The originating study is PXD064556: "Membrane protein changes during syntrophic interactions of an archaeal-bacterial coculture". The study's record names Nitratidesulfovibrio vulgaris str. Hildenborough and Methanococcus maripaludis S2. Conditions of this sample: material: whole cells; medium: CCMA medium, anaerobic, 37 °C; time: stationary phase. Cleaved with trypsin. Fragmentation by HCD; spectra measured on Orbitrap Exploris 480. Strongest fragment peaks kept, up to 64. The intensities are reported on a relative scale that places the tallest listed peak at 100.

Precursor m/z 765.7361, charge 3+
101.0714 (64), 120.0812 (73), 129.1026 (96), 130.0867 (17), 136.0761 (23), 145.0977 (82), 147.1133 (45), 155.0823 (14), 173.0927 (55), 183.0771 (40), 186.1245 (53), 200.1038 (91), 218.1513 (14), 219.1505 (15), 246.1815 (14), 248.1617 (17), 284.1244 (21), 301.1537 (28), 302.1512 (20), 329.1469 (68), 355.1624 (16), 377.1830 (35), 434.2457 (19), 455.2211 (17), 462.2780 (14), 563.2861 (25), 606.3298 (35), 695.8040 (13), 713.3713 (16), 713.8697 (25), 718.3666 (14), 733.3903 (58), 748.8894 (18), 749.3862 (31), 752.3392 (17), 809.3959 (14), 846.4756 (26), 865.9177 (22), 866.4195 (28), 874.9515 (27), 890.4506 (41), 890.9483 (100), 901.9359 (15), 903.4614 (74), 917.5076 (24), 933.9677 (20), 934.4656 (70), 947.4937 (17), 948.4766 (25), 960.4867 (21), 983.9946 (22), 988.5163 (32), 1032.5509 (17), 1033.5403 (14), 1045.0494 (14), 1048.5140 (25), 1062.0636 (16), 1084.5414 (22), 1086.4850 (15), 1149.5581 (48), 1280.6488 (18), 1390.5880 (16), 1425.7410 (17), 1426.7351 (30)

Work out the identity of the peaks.
120.0812 [immonium F], 129.1026 [y1-H2O], 130.0867 [y1-NH3], 145.0977 [a2], 147.1133 [y1], 155.0823 [b2-H2O], 173.0927 [b2], 248.1617 [y2], 301.1537 [int. GDK], 302.1512 [b3-H2O], 377.1830 [b4], 434.2457 [y3], 563.2861 [y4], 733.3903 [y6], 846.4756 [y7], 874.9515 [y16 2+], 903.4614 [y17 2+], 917.5076 [y8], 988.5163 [y19 2+], 1032.5509 [y9], 1280.6488 [y11]

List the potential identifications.
1. ATFGIGPGDKATFDALGIEWTK, probability 0.99

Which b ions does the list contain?
b2 and b4.

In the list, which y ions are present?
y1, y2, y3, y4, y6, y7, y8, y9, y11, y16, y17 and y19.

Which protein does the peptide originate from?
5,10-methylenetetrahydromethanopterin reductase (mer, Q6M159, Methanococcus maripaludis), residues 88 to 109.